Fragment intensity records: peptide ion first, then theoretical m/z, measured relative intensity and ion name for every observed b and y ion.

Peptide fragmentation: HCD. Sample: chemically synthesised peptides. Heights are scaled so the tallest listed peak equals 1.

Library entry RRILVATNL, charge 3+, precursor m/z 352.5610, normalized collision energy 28
132.102 | 0.32 (y1)
270.192 | 0.05 (b4++)
319.727 | 0.42 (b5++)
355.245 | 0.94 (b6++)
405.769 | 0.44 (b7++)
462.791 | 1.00 (b8++)
638.446 | 0.04 (b5)
709.483 | 0.04 (b6)

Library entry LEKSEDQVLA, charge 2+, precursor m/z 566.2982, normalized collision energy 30
203.139 | 1.00 (y2)
243.134 | 0.18 (b2)
302.207 | 0.02 (y3)
351.669 | 0.02 (b6++)
371.229 | 0.05 (b3)
415.698 | 0.42 (b7++)
430.266 | 0.01 (y4)
458.261 | 0.03 (b4)
465.232 | 0.13 (b8++)
521.774 | 0.01 (b9++)
587.304 | 0.08 (b5)
702.330 | 0.17 (b6)
830.389 | 0.89 (b7)
889.463 | 0.08 (y8)
929.457 | 1.00 (b8)
1018.505 | 0.02 (y9)
1042.542 | 0.01 (b9)

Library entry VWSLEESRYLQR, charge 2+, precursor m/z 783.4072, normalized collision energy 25
175.119 | 0.89 (y1)
286.155 | 0.58 (b2)
303.178 | 0.14 (y2)
373.187 | 0.30 (b3)
411.733 | 0.44 (y6++)
476.254 | 0.48 (y7++)
579.325 | 0.24 (y4)
597.317 | 0.09 (y9++)
632.322 | 0.10 (b10++)
640.833 | 0.37 (y10++)
696.351 | 0.20 (b11++)
744.356 | 0.13 (b6)
822.458 | 0.45 (y6)
951.501 | 0.08 (y7)
987.489 | 0.19 (b8)
1150.553 | 0.13 (b9)
1263.637 | 1.00 (b10)
1391.695 | 0.67 (b11)

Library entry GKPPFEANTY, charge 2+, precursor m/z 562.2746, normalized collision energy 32
182.081 | 0.65 (y1)
186.124 | 0.96 (b2)
283.129 | 0.36 (y2)
283.176 | 0.04 (b3)
380.229 | 0.01 (b4)
397.172 | 0.01 (y3)
471.738 | 0.02 (b9++)
527.298 | 0.05 (b5)
597.251 | 0.01 (y5)
727.377 | 0.14 (b7)
841.420 | 0.29 (b8)
938.425 | 1.00 (y8)
942.468 | 0.22 (b9)

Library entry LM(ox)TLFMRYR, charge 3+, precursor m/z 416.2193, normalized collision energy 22
175.119 | 0.02 (y1)
261.127 | 0.07 (b2)
313.166 | 0.01 (y4++)
338.182 | 0.01 (y2)
362.174 | 0.01 (b3)
386.700 | 0.03 (y5++)
443.242 | 0.06 (y6++)
493.766 | 1.00 (y7++)
567.283 | 0.62 (y8++)